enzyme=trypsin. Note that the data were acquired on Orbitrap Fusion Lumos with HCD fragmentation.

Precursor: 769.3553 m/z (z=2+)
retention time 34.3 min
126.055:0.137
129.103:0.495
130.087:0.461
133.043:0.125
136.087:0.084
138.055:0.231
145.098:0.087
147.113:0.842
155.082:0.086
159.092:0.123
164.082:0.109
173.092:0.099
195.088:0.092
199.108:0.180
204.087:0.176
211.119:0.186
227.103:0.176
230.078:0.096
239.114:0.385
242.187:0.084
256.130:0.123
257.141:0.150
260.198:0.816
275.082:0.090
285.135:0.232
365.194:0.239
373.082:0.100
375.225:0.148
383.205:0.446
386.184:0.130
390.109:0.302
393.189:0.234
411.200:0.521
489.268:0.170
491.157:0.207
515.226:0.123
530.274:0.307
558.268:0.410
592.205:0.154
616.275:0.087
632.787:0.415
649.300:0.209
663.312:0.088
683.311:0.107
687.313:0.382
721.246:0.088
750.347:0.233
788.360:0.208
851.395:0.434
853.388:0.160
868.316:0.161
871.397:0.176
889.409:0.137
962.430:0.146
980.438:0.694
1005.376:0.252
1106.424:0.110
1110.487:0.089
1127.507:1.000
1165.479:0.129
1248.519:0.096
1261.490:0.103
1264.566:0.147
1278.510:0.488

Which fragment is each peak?
mz,ion
1127.507,y9
147.113,y1
260.198,y2
980.438,y8
411.200,b4
129.103,y1-H2O
1278.510,b11
130.087,y1-NH3
383.205,a4
851.395,y7
632.787,y10++
558.268,b5
239.114,internal TH
687.313,b6
530.274,a5
390.109,internal C(cam)ND
393.189,b4-H2O
750.347,y6
285.135,internal HF
649.300,y5
788.360,b7
491.157,internal TC(cam)ND
211.119,internal TH-CO
871.397,b8-H2O
489.268,y4
257.141,internal HF-CO
375.225,y3
1264.566,y10
962.430,y8-H2O
889.409,b8
386.184,internal THF
133.043,imm(C(cam))
256.130,b3-H2O
515.226,internal THFE
683.311,y11++
1261.490,b11-NH3
173.092,b2
230.078,internal ND
275.082,internal C(cam)N
1110.487,y9-NH3
145.098,a2
155.082,b2-H2O
242.187,y2-H2O

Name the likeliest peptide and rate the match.
ATTHFETTC(cam)NDIK
Chance of being right: 99%
Alternative assignments: -

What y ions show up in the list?
y1, y2, y3, y4, y5, y6, y7, y8, y9, y10 and y11.

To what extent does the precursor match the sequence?
theoretical_mz=769.3512; error=+5.3 ppm.

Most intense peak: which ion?
The peak at m/z 1127.507 is assigned to y9, which represents the last 9 residues (FETTCNDIK), charge 1+.